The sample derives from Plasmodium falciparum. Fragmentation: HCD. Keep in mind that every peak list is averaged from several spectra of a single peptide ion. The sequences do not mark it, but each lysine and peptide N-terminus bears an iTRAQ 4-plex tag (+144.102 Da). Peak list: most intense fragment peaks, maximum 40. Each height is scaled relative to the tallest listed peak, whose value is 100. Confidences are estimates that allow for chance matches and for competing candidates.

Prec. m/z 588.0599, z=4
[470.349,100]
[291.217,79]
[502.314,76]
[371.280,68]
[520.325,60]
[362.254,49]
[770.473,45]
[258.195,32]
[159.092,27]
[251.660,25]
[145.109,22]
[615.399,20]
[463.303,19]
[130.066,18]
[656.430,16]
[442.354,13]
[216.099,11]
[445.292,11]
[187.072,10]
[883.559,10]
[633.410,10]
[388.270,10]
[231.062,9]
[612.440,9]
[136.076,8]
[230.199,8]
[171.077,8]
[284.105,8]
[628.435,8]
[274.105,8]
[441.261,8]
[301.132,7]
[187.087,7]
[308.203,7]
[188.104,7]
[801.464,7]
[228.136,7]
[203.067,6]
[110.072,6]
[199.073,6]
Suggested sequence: LIVWNINTDDDSGEIGTAK 0.99
PTMs: only the fixed ones | Elemental formula: C97[13C]6H165N25[15N]2O35 | Bond coverage: 11 of 18
Assignments: 145.109 is whole tag, 159.092 is imm. W, 187.072 is int GE, 188.104 is int NT-CO, 203.067 is int DS, 216.099 is int NT, 228.136 is int NI, 230.199 is a(1), 231.062 is int DD, 251.660 is y(4)-H2O^2+, 258.195 is b(1), 274.105 is int SGE, 291.217 is y(1), 301.132 is int WN, 308.203 is y(5)-H2O^2+, 362.254 is y(2), 371.280 is b(2), 442.354 is a(3), 445.292 is y(3)-H2O, 463.303 is y(3), 470.349 is b(3), 502.314 is y(4)-H2O, 520.325 is y(4), 615.399 is y(5)-H2O, 628.435 is a(4), 633.410 is y(5), 656.430 is b(4), 770.473 is b(5), 801.464 is y(7)-H2O, 883.559 is b(6)